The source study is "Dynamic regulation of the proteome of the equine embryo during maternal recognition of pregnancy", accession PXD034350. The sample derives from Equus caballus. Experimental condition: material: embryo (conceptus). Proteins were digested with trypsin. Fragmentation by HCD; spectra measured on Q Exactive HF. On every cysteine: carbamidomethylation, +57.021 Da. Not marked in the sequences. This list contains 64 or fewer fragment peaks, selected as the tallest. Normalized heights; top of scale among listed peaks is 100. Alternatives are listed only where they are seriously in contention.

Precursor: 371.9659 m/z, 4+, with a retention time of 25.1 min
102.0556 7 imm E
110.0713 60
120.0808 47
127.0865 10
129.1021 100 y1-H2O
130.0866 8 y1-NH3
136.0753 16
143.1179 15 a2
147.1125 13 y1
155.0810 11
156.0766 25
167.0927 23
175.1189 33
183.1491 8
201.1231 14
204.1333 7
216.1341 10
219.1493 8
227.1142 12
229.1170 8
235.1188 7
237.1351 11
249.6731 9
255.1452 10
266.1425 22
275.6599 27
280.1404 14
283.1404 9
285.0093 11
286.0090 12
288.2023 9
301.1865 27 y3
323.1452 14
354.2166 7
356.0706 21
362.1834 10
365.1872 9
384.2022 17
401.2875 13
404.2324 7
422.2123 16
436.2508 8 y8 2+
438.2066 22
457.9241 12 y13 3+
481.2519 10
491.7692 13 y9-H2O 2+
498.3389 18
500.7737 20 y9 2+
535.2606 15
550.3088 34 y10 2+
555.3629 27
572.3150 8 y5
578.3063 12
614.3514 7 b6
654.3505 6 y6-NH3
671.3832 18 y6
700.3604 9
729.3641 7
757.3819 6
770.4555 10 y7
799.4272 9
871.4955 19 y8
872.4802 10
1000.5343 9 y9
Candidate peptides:
#1 LGSKVETVVRDGPK	98%
PTMs: none
Chemical formula: C64H113N19O21
Calculated monoisotopic mass: 1483.8358 Da
Mass error: -0.9 ppm
Explained intensity: 33%
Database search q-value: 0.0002
From protein: Amine oxidase (LOC100147151, F7CWC8)
Location: 282-295
Protein's organism: Equus caballus
Order not shown by the fragments: G2-K4, R10-D11, G12-P13
Probably co-isolated: FVHPPPPNAH (3+, m/z 371.53): y1 at 156.08; y2 at 227.11; b3 at 384.20; y4 at 438.21; b4 at 481.25; y5 at 535.26; b5 at 578.31; y7 at 729.36